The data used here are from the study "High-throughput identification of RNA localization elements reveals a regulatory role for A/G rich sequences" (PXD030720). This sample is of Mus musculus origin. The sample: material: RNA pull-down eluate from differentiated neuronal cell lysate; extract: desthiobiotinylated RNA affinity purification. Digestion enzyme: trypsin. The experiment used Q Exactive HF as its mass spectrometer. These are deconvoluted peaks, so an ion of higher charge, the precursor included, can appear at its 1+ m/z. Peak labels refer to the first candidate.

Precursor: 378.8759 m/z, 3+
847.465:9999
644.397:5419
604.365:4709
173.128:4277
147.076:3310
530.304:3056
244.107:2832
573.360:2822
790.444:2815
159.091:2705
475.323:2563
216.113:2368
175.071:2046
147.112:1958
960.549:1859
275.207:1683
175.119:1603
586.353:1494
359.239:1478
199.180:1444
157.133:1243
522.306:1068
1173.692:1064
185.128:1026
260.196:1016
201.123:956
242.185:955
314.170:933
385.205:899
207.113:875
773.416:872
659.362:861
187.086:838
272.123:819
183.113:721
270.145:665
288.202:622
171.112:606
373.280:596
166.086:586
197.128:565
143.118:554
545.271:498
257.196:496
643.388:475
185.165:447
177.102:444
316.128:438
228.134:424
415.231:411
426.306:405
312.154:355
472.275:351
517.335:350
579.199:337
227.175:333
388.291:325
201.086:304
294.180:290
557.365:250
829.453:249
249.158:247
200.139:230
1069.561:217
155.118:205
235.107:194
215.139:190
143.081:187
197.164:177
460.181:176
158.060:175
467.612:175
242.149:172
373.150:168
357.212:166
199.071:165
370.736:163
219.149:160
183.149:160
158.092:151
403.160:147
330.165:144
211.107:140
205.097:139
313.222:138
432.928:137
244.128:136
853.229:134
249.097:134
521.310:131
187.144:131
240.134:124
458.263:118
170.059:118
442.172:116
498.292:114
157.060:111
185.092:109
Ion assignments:
147.112 y1
275.207 y2
388.291 y3
475.323 y4
604.365 y5
790.444 y6
847.465 y7
960.549 y8
175.071 b2
257.196 y2-18
586.353 y5-18
773.416 y6-17
829.453 y7-18
415.231 y7-18^2
157.060 b2-18
270.145 b3-18
147.076 a2
143.118 internal LG-28
171.112 internal LG
173.128 internal SL-28
183.113 internal SL-18
201.123 internal SL
216.113 internal GW-28
242.185 internal LK
244.107 internal GW
312.154 internal ESL-18
316.128 internal WE
330.165 internal ESL
373.150 internal GWE
403.160 internal WES
458.263 internal ESLK
460.181 internal GWES
159.091 immonium W
Sequence: SSLGWESLKK (very high, 99%)
Modified residues: none; Theoretical neutral mass: 1133.6081 Da; Explained intensity: 58%; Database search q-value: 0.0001; Species: Mus musculus; Residues whose order the peaks leave open: none